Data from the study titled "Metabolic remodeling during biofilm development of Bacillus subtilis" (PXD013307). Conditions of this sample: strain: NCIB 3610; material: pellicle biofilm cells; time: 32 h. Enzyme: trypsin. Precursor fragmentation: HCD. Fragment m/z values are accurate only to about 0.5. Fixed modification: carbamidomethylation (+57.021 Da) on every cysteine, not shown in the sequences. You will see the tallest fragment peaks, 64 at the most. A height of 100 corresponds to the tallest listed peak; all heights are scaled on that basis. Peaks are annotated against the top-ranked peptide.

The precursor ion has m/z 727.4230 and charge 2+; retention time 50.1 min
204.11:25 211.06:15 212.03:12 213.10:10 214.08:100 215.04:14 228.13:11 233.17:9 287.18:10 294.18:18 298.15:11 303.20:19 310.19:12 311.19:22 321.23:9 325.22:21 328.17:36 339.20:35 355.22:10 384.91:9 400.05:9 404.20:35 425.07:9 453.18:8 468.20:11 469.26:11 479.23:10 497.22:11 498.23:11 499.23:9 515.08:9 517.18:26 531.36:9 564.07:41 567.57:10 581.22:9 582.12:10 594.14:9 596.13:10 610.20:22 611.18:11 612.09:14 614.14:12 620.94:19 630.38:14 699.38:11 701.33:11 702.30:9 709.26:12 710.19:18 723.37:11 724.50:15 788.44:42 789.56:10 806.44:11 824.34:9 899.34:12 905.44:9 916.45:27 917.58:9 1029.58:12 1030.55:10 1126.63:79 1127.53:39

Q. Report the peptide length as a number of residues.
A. 14 residues.

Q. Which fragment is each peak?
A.
204.11 y2
303.20 y3
404.20 y4
517.18 y5
630.38 y6
701.33 y7
788.44 y8
916.45 y9
1029.58 y10
1126.63 y11
564.07 y11++
620.94 y12++
214.08 b2
328.17 b3
425.07 b4
824.34 b8
310.19 b3-H2O
311.19 b3-NH3
806.44 b8-H2O
789.56 y8 iso1
917.58 y9 iso1
1127.53 y11 iso1

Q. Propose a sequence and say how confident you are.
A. NVNPLQSAILTVGK
P(correct): 0.99